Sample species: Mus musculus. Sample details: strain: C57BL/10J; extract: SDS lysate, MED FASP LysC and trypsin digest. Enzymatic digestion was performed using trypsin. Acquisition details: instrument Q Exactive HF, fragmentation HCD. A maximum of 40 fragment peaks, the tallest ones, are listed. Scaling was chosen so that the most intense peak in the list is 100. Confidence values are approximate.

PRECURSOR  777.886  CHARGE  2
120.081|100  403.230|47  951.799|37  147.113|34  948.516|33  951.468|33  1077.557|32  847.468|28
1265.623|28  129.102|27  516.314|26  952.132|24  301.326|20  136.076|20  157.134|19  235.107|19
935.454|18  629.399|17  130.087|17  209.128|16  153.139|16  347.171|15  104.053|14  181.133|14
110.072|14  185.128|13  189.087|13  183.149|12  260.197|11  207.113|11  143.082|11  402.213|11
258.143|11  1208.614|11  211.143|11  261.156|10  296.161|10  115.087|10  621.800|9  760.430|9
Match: AAFGMETSMLLGAQK (99%)
Elemental formula: C67H111N17O21S2
Cleavages seen: 11 of 14
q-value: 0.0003
Protein match: Cholesterol 24-hydroxylase (Cyp46a1, Q9WVK8)
Protein positions: 195-209
Species: Mus musculus
Annotation: 147.113 -> y1 +K, 403.230 -> y4 +GAQ, 516.314 -> y5 +L, 629.399 -> y6 +L, 760.430 -> y7 +M, 847.468 -> y8 +S, 948.516 -> y9 +T, 1077.557 -> y10 +E, 1208.614 -> y11 +M, 1265.623 -> y12 +G, 143.082 -> b2 +AA, 347.171 -> b4 +FG, 129.102 -> y1-H2O, 130.087 -> y1-NH3, 258.143 -> y2-NH3, 115.087 -> a2, 189.087 -> internal TS, 104.053 -> imm. M, 120.081 -> imm. F